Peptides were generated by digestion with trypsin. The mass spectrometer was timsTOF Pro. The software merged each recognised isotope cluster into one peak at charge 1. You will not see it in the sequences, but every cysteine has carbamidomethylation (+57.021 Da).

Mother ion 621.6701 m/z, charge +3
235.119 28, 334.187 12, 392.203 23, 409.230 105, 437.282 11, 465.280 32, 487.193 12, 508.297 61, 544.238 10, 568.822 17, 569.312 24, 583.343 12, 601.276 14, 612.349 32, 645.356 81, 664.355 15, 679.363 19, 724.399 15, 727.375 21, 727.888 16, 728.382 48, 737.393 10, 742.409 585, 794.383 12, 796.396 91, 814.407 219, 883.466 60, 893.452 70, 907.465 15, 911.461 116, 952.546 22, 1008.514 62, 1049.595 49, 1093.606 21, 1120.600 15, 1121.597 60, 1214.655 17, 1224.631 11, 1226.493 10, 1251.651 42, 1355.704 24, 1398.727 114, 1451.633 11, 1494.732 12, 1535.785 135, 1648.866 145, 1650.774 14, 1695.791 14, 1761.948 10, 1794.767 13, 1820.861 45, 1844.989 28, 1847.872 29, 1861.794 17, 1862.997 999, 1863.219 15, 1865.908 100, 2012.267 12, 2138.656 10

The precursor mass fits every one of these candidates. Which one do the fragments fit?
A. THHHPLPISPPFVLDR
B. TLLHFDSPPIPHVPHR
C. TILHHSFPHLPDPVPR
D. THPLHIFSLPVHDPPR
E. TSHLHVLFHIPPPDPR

Option B: TLLHFDSPPIPHVPHR. Totals of matched b and y ions: 2 for A, 21 for B, 5 for C, 1 for D and 1 for E.

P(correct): 99%
What each peak is:
235.119  int PH
334.187  int PHV
392.203  y3-NH3
409.230  y3
465.280  b4
487.193  int HFDS
508.297  y4
568.822  y10^2
612.349  b5
645.356  y5
727.375  b6
727.888  b13^2
742.409  y6
796.396  b7-H2O
814.407  b7
883.466  a8
893.452  b8-H2O
911.461  b8
952.546  y8
1008.514  b9
1049.595  y9
1093.606  a10
1121.597  b10
1251.651  y11
1355.704  b12
1398.727  y12
1535.785  y13
1648.866  y14
1761.948  y15
1862.997  precursor